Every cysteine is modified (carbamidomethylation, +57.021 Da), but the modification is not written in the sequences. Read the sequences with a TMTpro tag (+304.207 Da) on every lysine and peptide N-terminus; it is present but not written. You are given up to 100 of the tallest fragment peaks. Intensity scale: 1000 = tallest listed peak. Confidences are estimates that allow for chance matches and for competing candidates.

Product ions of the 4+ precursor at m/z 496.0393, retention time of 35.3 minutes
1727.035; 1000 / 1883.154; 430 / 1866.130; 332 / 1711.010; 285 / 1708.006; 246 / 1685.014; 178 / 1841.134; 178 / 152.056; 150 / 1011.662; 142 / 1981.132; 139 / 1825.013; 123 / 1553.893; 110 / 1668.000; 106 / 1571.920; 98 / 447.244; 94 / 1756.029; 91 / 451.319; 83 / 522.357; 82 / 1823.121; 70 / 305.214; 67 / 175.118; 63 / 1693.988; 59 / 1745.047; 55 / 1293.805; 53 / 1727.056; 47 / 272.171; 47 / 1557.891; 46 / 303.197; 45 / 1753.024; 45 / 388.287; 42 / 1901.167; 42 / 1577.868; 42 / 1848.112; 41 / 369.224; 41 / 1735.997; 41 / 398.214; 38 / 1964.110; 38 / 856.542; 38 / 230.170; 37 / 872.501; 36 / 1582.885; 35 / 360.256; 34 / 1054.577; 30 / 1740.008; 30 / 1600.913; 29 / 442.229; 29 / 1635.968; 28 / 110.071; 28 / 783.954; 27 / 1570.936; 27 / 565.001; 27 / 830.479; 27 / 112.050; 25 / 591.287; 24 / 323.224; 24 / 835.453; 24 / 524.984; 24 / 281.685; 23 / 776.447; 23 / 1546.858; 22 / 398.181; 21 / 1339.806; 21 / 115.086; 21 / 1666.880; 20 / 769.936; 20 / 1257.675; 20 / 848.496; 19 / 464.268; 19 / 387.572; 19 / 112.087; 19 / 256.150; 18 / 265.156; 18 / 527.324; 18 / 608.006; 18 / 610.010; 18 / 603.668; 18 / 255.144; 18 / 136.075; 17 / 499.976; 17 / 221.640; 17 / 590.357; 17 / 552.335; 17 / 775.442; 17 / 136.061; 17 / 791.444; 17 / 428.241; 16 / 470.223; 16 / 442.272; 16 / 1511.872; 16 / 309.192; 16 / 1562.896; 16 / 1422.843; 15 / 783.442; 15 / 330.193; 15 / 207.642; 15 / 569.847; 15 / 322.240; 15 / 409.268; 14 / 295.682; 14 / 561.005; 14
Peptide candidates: {"RES[Phospho]GRPIKPPR": "90%"}
Formula: C71[13C]14H148N23[15N]4O24P
Calculated monoisotopic mass: 1980.1279 Da
Intensity explained: 11%
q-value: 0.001
Source protein: Bromodomain-containing protein 2 (Brd2, Q7JJ13)
Residues: 317-327
Organism: Mus musculus
Neutral mass: 1980.128 Da
Annotation: imm R-17 at 112.087 | y1 at 175.118 | y2-17 at 255.144 | y2 at 272.171 | b2^2+ at 295.682 | cleaved tag at 305.214 | b3-98^2+ at 330.193 | y3 at 369.224 | b2 at 590.357 | b5-98 at 872.501 | y6 at 1011.662 | y9-98 at 1293.805 | y10-98 at 1422.843 | parent at 1981.132

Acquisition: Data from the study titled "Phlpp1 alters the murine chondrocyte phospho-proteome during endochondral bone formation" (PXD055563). The sample under study is from Mus musculus. Proteolysis was carried out with trypsin. Analysis was carried out on Orbitrap Fusion Lumos.